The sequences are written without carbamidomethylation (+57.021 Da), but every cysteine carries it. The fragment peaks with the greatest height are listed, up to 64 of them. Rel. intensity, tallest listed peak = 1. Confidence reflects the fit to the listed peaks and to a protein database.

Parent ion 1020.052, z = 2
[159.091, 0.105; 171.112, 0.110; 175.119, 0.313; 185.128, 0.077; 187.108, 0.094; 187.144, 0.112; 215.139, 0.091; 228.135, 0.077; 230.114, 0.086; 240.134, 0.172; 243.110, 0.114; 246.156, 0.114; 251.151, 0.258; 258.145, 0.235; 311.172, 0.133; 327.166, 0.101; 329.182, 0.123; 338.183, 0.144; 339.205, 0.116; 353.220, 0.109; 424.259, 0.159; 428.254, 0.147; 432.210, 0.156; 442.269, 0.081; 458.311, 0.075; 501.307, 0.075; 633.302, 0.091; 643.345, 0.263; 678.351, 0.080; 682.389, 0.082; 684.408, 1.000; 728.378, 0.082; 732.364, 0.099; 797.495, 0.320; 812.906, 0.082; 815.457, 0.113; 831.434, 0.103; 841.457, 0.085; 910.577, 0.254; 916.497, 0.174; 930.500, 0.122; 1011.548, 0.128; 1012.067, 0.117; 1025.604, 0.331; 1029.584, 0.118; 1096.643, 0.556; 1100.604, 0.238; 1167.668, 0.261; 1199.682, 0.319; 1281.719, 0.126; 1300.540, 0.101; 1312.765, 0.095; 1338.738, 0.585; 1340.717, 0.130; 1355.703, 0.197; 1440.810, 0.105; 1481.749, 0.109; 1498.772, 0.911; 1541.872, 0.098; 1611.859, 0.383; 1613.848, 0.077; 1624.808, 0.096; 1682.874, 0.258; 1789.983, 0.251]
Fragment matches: y1 (175.119), y2 (246.156), y4 (458.311), y6 (684.408), y7 (797.495), y8 (910.577), y9 (1025.604), y10 (1096.643), y11 (1167.668), y12 (1281.719), y13 (1338.738), y14 (1498.772), y15 (1611.859), y16 (1682.874), b2 (171.112), b3 (258.145), b5 (428.254), b14 (1355.703), y14-17 (1481.749), b3-18 (240.134), b4-18 (339.205), precursor-17^2 (1011.548), internal AL (185.128), internal VS (187.108), internal GNA (243.110)
Call: AVSVALCGNAADILPELVAR, probability 99%
Modifications: only the fixed ones; Chemical formula: C88H151N25O28S; Bonds covered: 16 of 19; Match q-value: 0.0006; From protein: Urocanate hydratase (hutU, A0ABD0BV40); Location: 234-253; Organism: Enterobacter cloacae; Neutral mass: 2038.089 Da; Stretches of unproven order: A1-V2, P15-E16, L17-V18

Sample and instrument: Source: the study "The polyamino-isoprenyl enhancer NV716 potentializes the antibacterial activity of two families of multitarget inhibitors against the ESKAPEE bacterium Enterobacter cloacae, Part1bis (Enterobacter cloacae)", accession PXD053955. The sample originates from Enterobacter cloacae. Sample details: strain: ATCC 23355; material: cell lysate; extract: streptavidin enrichment of click-labelled proteins. Proteolysis was carried out with trypsin. The measurements were made on Q Exactive Plus. The software merged each recognised isotope cluster into one peak at charge 1.